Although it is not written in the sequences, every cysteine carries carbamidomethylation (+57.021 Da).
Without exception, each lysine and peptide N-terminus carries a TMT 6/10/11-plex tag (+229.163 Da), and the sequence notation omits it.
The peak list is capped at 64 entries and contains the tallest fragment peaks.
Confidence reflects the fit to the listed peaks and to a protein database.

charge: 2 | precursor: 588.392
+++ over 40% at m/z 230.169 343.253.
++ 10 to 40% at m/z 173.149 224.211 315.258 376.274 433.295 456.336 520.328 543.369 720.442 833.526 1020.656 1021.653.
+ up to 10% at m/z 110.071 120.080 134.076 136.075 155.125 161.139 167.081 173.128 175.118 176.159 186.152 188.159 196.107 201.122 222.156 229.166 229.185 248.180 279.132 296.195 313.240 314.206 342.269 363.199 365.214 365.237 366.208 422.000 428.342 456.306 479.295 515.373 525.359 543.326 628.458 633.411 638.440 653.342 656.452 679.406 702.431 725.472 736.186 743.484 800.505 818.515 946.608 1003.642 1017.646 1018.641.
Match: LLSISGK
Posterior probability: 80%
Alternative assignments: LLSLSGK (confidence 10%)
Leucine and isoleucine cannot be told apart here.
Matched peaks for the first candidate:
| m/z | ion |
|---|---|
| 376.274 | y1 +K |
| 433.295 | y2 +G |
| 520.328 | y3 +S |
| 633.411 | y4 +I |
| 720.442 | y5 +S |
| 833.526 | y6 +L |
| 343.253 | b1 +L |
| 456.336 | b2 +L |
| 543.369 | b3 +S |
| 656.452 | b4 +I |
| 743.484 | b5 +S |
| 800.505 | b6 +G |
| 702.431 | y5-H2O |
| 525.359 | b3-H2O |
| 638.440 | b4-H2O |
| 725.472 | b5-H2O |
| 315.258 | a1 |
| 428.342 | a2 |
| 515.373 | a3 |
| 628.458 | a4 |
| 173.128 | LS-CO internal |
| 201.122 | LS internal |
| 296.195 | LSI-H2O internal |
| 314.206 | LSI internal |
| 230.169 | intact tag |

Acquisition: Derived from Homo sapiens. Digestion protease: trypsin. Measured on Q Exactive.